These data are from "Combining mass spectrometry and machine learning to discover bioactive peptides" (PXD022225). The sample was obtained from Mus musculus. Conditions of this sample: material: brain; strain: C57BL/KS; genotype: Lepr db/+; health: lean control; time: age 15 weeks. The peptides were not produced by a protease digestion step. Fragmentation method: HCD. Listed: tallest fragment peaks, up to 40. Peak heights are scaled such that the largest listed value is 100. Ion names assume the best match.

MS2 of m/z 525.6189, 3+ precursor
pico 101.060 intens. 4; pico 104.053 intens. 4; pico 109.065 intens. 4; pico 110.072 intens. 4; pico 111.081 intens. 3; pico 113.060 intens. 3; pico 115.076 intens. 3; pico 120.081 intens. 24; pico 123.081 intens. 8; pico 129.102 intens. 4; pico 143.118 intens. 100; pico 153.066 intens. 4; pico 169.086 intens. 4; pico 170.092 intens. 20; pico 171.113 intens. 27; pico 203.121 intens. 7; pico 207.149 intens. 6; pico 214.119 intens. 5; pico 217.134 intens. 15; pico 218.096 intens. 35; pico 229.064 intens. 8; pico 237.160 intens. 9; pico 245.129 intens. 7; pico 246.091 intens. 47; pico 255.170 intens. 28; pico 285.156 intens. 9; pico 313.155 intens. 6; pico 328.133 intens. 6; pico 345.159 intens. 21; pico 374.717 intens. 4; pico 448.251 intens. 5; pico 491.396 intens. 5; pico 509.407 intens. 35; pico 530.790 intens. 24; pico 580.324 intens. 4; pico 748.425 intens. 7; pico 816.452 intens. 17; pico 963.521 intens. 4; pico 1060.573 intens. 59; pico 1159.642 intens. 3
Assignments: 313.16 [y2]; 816.45 [y6]; 963.52 [y7]; 1060.57 [y8]; 530.79 [y8 2+]; 1159.64 [y9]; 580.32 [y9 2+]; 171.11 [b2]; 285.16 [b3]; 143.12 [a2]; 214.12 [VN internal]; 217.13 [PF-CO internal]; 218.10 [NM-CO internal]; 245.13 [PF internal]; 246.09 [NM internal]; 345.16 [VNM internal]; 748.43 [PFPRLH internal]; 104.05 [imm M]; 110.07 [imm H]; 120.08 [imm F]
Potential peptides:
1) AVNMVPFPRLHFF - 99%
Calculated monoisotopic mass: 1573.8228 Da
Error: +7.7 ppm
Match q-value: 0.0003
Observed mass: 1573.835 Da
Stretches of unproven order: A1-V2, P8-H11